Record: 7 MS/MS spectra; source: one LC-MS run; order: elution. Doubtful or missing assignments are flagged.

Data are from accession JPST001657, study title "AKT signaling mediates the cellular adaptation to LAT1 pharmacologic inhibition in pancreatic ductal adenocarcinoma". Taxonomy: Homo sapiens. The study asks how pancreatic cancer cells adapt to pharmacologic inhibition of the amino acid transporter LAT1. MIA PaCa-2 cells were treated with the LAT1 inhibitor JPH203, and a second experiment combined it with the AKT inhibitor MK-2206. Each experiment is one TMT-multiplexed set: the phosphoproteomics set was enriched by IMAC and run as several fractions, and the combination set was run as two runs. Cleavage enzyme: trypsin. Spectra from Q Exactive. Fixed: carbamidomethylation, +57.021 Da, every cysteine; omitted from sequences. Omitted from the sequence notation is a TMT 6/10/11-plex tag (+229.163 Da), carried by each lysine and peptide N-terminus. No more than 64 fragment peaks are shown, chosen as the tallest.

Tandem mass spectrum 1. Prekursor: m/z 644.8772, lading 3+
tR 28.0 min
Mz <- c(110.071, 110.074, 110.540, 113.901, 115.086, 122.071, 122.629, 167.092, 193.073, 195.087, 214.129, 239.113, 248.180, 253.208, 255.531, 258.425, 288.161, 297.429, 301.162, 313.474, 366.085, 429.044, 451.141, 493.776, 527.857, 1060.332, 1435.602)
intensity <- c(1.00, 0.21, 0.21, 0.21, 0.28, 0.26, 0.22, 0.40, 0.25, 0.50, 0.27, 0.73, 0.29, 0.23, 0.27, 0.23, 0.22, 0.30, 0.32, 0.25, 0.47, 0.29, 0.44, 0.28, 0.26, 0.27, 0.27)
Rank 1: unassigned

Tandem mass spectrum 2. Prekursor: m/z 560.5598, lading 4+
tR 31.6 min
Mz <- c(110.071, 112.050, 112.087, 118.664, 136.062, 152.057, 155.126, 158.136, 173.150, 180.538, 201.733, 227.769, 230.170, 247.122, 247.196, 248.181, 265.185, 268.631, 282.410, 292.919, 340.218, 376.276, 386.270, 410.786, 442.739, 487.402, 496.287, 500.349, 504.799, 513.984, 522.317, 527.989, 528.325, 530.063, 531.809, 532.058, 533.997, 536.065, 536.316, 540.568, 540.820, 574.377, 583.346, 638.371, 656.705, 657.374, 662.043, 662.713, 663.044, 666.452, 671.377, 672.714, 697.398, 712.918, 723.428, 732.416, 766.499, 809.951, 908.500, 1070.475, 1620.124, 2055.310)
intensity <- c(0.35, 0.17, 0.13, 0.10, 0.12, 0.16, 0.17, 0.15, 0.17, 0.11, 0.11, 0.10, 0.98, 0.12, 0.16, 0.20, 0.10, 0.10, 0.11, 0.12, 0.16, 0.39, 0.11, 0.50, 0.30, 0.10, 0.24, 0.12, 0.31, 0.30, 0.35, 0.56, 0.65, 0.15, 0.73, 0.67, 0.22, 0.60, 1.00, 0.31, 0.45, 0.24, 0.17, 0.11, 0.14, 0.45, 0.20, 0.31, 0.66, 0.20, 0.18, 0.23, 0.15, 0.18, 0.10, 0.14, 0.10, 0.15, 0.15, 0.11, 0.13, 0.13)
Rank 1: unidentified

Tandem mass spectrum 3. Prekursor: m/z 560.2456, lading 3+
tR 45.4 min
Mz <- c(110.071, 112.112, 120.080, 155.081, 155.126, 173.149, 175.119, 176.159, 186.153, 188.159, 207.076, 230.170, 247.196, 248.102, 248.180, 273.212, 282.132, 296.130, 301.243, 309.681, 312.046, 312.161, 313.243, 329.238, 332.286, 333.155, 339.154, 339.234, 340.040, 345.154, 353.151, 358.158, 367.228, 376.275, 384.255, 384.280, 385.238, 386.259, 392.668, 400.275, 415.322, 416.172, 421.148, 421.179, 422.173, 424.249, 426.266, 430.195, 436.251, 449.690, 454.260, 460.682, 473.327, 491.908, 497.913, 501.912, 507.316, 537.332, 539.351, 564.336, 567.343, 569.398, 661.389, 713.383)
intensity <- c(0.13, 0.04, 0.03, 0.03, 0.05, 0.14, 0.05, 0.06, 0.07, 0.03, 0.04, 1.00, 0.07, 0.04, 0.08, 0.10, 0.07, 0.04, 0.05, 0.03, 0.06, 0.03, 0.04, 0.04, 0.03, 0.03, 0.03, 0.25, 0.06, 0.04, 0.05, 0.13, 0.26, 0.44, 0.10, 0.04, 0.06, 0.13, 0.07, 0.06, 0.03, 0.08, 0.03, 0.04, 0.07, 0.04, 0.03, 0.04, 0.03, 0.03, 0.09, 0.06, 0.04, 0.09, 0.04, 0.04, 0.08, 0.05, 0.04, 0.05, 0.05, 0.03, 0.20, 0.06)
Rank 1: unidentified

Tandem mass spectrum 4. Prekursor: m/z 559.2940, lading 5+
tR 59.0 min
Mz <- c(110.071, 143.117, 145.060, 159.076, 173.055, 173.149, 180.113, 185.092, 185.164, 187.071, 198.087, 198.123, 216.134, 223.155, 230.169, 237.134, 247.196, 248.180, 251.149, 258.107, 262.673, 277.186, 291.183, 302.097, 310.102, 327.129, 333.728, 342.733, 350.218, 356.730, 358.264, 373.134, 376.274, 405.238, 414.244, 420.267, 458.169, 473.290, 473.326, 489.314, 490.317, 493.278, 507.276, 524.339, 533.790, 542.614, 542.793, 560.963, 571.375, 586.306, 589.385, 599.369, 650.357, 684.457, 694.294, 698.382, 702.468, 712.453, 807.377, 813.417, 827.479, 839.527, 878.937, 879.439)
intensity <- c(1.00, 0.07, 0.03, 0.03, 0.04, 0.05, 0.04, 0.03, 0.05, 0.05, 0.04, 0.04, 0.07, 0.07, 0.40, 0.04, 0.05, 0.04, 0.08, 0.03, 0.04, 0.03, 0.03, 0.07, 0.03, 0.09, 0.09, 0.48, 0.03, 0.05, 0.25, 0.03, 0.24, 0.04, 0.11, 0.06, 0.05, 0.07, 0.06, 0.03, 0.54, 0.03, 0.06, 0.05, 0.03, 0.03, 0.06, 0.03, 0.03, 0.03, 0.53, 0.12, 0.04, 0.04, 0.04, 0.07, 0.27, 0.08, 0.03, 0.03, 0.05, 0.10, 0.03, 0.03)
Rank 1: no confident match

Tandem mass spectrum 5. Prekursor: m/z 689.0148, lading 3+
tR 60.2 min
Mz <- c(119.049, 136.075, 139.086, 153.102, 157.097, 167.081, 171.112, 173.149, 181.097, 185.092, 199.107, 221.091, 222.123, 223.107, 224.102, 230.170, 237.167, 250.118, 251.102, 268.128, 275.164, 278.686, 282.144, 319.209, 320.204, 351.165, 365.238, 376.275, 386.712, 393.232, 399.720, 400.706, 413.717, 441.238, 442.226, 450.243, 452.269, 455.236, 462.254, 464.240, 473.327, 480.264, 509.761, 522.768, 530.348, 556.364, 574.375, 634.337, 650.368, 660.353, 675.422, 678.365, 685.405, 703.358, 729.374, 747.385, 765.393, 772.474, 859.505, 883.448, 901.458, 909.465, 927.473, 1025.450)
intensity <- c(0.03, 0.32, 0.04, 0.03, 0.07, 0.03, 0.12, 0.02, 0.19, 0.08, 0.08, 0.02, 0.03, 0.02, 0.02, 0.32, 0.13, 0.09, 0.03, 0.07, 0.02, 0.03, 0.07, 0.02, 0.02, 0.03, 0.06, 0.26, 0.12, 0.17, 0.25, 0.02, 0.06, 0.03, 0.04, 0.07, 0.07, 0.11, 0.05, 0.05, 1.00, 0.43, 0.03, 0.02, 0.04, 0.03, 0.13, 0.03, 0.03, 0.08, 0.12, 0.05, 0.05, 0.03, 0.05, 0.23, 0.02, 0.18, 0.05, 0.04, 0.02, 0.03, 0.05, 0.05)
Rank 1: YSPTS(ph)PTYSPTTPK
Reliability: moderate
Alternatives: YSPTSPT(ph)YSPTTPK (very weak); YSPTSPTY(ph)SPTTPK (very weak)
Matched peaks (top candidate): 136.075 is immonium Y | 157.097 is int(SP-28) | 167.081 is int(SP-18) | 171.112 is int(PT-28) | 181.097 is int(PT-18) | 185.092 is int(SP) | 199.107 is int(PT) | 223.107 is int(YS-28) | 230.170 is tag ion | 237.167 is y2^2 | 251.102 is int(YS) | 278.686 is y3-18^2 | 365.238 is a1 | 376.275 is y1 | 393.232 is b1 | 452.269 is a2 | 462.254 is b2-18 | 473.327 is y2 | 480.264 is b2 | 556.364 is y3-18 | 574.375 is y3 | 650.368 is a4 | 660.353 is b4-18 | 675.422 is y4 | 678.365 is b4 | 747.385 is b5-98 | 772.474 is y5 | 859.505 is y6 | 1025.450 is b7-18

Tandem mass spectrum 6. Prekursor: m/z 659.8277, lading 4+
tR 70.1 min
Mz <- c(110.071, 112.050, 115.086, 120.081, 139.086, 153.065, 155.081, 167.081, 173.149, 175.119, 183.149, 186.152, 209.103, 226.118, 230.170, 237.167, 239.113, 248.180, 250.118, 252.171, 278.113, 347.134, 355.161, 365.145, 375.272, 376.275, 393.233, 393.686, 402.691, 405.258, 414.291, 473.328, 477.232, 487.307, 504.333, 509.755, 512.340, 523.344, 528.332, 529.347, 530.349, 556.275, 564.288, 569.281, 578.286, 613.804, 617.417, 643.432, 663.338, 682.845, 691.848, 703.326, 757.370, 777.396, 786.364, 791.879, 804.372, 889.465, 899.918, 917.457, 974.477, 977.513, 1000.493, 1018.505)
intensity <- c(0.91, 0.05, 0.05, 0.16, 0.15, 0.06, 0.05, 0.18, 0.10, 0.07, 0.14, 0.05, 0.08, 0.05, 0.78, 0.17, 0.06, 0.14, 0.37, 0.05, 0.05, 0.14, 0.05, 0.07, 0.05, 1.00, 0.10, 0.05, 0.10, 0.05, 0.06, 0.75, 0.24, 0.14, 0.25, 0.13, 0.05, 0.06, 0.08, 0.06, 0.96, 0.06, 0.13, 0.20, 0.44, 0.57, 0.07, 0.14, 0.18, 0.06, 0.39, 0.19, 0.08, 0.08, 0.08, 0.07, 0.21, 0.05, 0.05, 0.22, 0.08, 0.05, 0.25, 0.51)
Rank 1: SCPETLTHAVGMSES(ph)PIGPK
Reliability: moderate
Alternatives: SCPETLTHAVGMS(ph)ESPIGPK (very weak)
Matched peaks (top candidate): 110.071 is immonium H | 155.081 is int(GP) | 209.103 is int(HA) | 230.170 is tag ion | 237.167 is y2^2 | 239.113 is int(TH) | 376.275 is y1 | 405.258 is y6-98^2 | 473.328 is y2 | 477.232 is b2 | 509.755 is y7-18^2 | 512.340 is y3-18 | 530.349 is y3 | 556.275 is b3-18 | 569.281 is b8-18^2 | 578.286 is b8^2 | 613.804 is b9^2 | 643.432 is y4 | 663.338 is b10^2 | 682.845 is b11-18^2 | 691.848 is b11^2 | 703.326 is b4 | 757.370 is b12^2 | 786.364 is b5-18 | 791.879 is b13-18^2 | 804.372 is b5 | 889.465 is y6-18 | 899.918 is b15-98^2 | 917.457 is b6 | 1000.493 is b7-18 | 1018.505 is b7

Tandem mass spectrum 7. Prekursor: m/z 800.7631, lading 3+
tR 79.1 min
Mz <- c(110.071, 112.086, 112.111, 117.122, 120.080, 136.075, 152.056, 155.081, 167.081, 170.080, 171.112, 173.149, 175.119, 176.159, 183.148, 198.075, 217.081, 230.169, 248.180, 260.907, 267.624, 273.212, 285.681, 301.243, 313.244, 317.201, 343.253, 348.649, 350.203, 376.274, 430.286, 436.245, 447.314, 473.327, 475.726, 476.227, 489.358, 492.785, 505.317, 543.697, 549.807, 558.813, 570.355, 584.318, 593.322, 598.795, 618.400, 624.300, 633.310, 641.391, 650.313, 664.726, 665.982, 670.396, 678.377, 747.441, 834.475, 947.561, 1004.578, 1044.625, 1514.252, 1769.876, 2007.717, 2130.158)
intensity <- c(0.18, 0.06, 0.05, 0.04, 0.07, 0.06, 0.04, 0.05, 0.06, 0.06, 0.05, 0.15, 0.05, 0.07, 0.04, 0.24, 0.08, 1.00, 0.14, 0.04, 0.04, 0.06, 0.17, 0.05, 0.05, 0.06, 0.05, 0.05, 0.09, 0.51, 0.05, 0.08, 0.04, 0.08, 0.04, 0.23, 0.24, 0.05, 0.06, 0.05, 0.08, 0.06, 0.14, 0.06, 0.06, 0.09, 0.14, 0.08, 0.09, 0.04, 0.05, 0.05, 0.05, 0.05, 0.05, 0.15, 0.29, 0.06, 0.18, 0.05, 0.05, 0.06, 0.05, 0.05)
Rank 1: RTT(ph)EATLNSLGISEELK
Reliability: moderate
Alternatives: RT(ph)TEATLNSLGISEELK (very weak)
Matched peaks (top candidate): 112.086 is immonium R-17 | 171.112 is int(LG) | 217.081 is int(SE) | 230.169 is tag ion | 285.681 is b3-98^2 | 350.203 is b4-98^2 | 376.274 is y1 | 436.245 is b6-98^2 | 476.227 is b6-18^2 | 489.358 is y2 | 492.785 is b7-98^2 | 549.807 is b8-98^2 | 570.355 is b3-98 | 593.322 is b9-98^2 | 598.795 is b8^2 | 618.400 is y3 | 633.310 is b9-18^2 | 650.313 is b3-18 | 678.377 is b11-98^2 | 747.441 is y4 | 834.475 is y5 | 947.561 is y6 | 1004.578 is y7